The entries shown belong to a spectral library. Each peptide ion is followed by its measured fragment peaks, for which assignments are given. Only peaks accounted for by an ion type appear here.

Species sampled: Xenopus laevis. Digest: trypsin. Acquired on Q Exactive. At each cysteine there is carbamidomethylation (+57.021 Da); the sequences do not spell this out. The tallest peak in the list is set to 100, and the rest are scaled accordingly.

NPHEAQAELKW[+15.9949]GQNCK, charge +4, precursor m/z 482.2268
606.269[100][y5] 468.721[100][y7++] 147.112[57][y1] 808.340[53][y6] 580.777[52][y9-H2O++] 525.266[52][y8++] 625.308[52][y10++] 572.270[44][y14+++] 549.245[43][b5] 532.214[42][b5-NH3]
589.792[36][y9++] 330.639[34][b6-NH3++] 616.294[31][y10-H2O++] 338.147[28][internal HEA]
Confidence: very likely

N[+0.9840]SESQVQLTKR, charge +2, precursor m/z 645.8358
744.472[100][y6] 588.321[87][y10++] 480.286[80][y8++] 959.570[72][y8] 102.055[60][imm E] 637.324[52][p-NH3++] 314.098[51][b3-H2O] 872.527[49][y7] 404.262[42][y3] 517.345[40][y4]
544.807[40][y9++] 303.214[31][y2] 185.056[19][b2-H2O] 1088.600[19][y9] 203.066[14][b2] 535.799[14][y9-H2O++] 401.130[12][b4-H2O] 419.140[11][b4] 332.108[11][b3] 216.099[10][internal SQ]
101.072[9][imm Q]
Confidence: near certain